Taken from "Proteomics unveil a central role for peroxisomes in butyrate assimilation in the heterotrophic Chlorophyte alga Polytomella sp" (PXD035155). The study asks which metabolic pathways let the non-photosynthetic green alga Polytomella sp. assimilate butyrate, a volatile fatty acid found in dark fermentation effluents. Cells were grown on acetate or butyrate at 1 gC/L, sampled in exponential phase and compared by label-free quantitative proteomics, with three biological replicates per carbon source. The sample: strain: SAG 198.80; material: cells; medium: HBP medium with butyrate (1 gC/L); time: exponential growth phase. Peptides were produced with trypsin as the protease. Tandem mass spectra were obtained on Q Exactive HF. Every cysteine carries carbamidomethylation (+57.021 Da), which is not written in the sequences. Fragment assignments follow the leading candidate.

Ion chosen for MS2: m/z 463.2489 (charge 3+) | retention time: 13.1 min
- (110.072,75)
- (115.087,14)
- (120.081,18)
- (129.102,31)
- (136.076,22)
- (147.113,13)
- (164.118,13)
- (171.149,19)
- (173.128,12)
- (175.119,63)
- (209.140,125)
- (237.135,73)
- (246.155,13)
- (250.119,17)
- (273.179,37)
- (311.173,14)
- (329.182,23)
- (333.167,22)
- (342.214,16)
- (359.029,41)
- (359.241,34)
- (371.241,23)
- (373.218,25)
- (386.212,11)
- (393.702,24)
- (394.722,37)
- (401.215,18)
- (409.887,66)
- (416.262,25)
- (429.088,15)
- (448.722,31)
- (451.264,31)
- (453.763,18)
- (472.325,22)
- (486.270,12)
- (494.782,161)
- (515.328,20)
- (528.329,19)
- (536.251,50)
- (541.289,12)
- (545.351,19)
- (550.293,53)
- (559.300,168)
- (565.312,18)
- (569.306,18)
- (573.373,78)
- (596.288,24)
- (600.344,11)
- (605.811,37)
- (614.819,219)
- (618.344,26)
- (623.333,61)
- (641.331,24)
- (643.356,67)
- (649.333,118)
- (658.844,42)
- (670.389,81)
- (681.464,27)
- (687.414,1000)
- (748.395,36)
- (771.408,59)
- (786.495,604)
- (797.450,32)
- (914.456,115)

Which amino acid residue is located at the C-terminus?
Arginine, R.

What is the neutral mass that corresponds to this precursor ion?
Subtract 1.00728 from the m/z and multiply the result by 3: 1386.725 Da.

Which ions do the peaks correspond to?
a2	115.087
y1	175.119
y4++	273.179
SLQ-H2O internal	311.173
SLQ internal	329.182
TLR internal	371.241
y6-NH3++	386.212
y6++	394.722
y7++	451.264
y8-NH3++	486.270
y8++	494.782
y4-NH3	528.329
y4	545.351
y9-H2O++	550.293
y9++	559.300
y10-NH3++	614.819
y10++	623.333
y5-NH3	643.356
y11++	658.844
y6-NH3	771.408

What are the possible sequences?
- AAQESLQDTLRR (prob. 99%)

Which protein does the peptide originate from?
Uncharacterized protein (PPAR00522_LOCUS20864, A0A7S0VIL0, Polytomella parva), residues 80 to 91.